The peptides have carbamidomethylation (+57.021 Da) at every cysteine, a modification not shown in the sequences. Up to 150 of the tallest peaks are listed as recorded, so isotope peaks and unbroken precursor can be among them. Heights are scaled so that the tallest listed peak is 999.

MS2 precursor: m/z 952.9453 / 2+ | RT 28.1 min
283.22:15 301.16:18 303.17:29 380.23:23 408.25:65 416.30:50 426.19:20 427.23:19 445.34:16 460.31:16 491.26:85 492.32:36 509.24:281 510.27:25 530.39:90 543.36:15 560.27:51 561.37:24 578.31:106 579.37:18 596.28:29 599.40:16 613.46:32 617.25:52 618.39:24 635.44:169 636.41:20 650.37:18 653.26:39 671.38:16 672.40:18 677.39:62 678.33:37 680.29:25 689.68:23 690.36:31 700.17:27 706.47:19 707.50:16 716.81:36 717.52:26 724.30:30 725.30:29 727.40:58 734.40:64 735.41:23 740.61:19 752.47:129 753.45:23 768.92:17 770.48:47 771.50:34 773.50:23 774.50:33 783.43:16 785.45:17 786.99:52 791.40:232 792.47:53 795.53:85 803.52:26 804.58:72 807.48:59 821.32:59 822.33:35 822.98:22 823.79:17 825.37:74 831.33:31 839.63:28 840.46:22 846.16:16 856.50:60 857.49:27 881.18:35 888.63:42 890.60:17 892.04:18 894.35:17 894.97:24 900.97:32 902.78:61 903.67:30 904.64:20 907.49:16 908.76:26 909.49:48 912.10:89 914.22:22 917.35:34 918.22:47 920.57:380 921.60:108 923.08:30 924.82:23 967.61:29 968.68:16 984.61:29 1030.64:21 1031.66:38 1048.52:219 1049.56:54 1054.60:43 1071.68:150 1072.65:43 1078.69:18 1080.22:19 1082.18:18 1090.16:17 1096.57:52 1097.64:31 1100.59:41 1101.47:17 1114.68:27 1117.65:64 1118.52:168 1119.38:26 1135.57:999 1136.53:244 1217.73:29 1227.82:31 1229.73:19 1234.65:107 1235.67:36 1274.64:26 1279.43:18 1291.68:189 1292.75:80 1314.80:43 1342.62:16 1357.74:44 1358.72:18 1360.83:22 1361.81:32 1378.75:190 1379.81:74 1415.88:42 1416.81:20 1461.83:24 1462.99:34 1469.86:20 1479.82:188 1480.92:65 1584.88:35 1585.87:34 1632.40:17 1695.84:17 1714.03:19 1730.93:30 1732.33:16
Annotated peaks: 303.17 y2 +QR, 416.30 y3 +L, 530.39 y4 +N, 677.39 y5 +M[+15.9949], 791.40 y6 +N, 920.57 y7 +E, 1048.52 y8 +Q, 1135.57 y9 +S, 1234.65 y10 +V, 1291.68 y11 +G, 1378.75 y12 +S, 1479.82 y13 +T, 770.48 b8, 857.49 b9 +S, 1114.68 b11 +QE, 1730.93 b16, 773.50 y6-18, 774.50 y6-17, 1030.64 y8-18, 1117.65 y9-18, 1118.52 y9-17, 1274.64 y11-17, 795.53 y14-18^2+, 408.25 b4-18, 509.24 b5-18, 596.28 b6-18, 653.26 b7-18, 752.47 b8-18, 967.61 b10-18, 1096.57 b11-18, 792.47 y6 isotope, 921.60 y7 isotope, 968.68 b10-18 isotope, 1049.56 y8 isotope, 1119.38 y9-17 isotope, 1136.53 y9 isotope, 1235.67 y10 isotope, 1292.75 y11 isotope, 1379.81 y12 isotope, 1480.92 y13 isotope
Proposed sequence: EPAQTSGVSQENM[+15.9949]NLQR, probability 0.99
Modifications: oxidation on M13 | Elemental formula: C75H125N25O31S | Monoisotopic mass: 1903.8694 Da | Measured neutral mass: 1903.876 Da

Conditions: Sample origin: Arabidopsis thaliana. Experimental condition: strain: Col-0; material: whole seedlings; genotype: overexpression of GFP-MRF7; treatment: GFP-Trap pull-down; time: 2 weeks; medium: half-strength MS agar; extract: GFP-Trap co-immunoprecipitate, in-gel trypsin digest. The digestion used trypsin. MS/MS on LTQ Orbitrap Velos, fragmentation by CID. Fragment masses are of low resolution, good to about 0.5 m/z.